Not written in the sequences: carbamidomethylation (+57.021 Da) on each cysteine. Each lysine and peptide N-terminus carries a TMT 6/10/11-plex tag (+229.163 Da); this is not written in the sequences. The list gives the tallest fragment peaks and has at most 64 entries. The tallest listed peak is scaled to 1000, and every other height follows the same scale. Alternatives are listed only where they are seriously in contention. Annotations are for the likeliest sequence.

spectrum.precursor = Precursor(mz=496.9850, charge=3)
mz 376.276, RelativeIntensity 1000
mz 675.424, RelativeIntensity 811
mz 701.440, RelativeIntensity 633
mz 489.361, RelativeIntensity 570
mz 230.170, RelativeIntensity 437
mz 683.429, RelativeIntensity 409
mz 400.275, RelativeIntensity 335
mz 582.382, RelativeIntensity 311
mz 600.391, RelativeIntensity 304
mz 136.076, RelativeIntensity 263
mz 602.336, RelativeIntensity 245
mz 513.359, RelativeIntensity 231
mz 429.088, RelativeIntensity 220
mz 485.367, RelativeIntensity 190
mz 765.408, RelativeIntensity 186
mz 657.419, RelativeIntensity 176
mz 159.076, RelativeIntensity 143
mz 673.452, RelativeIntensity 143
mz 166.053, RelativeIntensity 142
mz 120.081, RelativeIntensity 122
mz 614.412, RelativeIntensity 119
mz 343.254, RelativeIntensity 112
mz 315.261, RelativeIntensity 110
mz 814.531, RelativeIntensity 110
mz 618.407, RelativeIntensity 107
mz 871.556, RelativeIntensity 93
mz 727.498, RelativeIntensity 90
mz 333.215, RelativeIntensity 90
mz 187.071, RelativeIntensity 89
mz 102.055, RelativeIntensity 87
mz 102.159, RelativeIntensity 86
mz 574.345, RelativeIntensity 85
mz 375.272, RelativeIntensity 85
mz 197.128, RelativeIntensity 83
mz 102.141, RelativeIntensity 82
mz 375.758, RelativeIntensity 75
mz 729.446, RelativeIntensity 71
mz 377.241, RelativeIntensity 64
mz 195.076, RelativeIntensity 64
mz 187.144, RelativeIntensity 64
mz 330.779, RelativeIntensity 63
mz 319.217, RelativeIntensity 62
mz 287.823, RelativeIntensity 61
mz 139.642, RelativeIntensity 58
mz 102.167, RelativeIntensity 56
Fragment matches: y1 (376.276); y2 (489.361); y3 (618.407); y4 (675.424); b1 (343.254); b2 (400.275); b3 (513.359); b4 (600.391); b5 (701.440); b6 (814.531); b7 (871.556); y4-H2O (657.419); b4-H2O (582.382); b5-H2O (683.429); a1 (315.261); a3 (485.367); int GE-CO (159.076); int GE (187.071); Imm-E (102.055); intact tag (230.170)
Peptide: LGLSTLGELK
P(correct): 99%
Mods: only the fixed ones | Chemical formula: C62[13C]8H123N13[15N]2O19 | Calculated mass: 1487.9329 Da | Error: +0.2 ppm | Share of listed intensity explained: 70% | Protein's organism: Rattus norvegicus | Observed mass: 1487.933 Da

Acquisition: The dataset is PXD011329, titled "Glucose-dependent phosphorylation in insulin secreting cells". In terms of species, the sample is from Rattus norvegicus. Enzymatic digestion was performed using trypsin. Acquired on LTQ Orbitrap Elite.